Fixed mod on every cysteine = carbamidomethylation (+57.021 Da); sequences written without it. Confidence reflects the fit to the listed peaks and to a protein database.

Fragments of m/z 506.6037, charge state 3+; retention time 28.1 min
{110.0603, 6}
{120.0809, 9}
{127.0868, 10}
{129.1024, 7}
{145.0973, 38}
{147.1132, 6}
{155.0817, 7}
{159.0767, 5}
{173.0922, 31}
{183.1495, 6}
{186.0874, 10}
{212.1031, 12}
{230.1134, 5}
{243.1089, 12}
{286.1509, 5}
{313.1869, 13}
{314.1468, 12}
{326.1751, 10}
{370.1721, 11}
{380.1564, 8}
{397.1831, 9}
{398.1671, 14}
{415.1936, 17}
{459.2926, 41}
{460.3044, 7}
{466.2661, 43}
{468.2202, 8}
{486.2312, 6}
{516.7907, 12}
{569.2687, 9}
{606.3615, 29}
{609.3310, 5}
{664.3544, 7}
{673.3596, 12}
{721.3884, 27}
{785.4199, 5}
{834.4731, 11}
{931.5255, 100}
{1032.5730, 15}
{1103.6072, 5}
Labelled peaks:
- 147.1132: y1
- 459.2926: y4
- 606.3615: y5
- 721.3884: y6
- 834.4731: y7
- 931.5255: y8
- 466.2661: y8(2+)
- 1032.5730: y9
- 516.7907: y9(2+)
- 1103.6072: y10
- 609.3310: y11(2+)
- 673.3596: y13(2+)
- 173.0922: b2
- 230.1134: b3
- 415.1936: b5
- 486.2312: b6
- 129.1024: y1-H2O
- 664.3544: y13-H2O(2+)
- 155.0817: b2-H2O
- 212.1031: b3-H2O
- 397.1831: b5-H2O
- 398.1671: b5-NH3
- 468.2202: b6-H2O
- 569.2687: b7-H2O
- 145.0973: a2
- 159.0767: TG internal
- 186.0874: AN internal
- 243.1089: GAN internal
- 313.1869: PSK internal
- 314.1468: GANA internal
- 120.0809: immonium F
Sequences that fit: {"ATGANATPLDFPSKK": "confident, 99%"}
Modified residues: none
Molecular formula: C67H108N18O22
Error: +0.5 ppm
Stretches of unproven order: A1-T2, P12-K14

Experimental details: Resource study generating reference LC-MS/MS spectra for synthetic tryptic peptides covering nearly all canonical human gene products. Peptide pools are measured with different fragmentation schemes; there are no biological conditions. Recorded for this sample: run type: standard. Fragmentation method: HCD. No biological sample was used; the peptides were synthesised.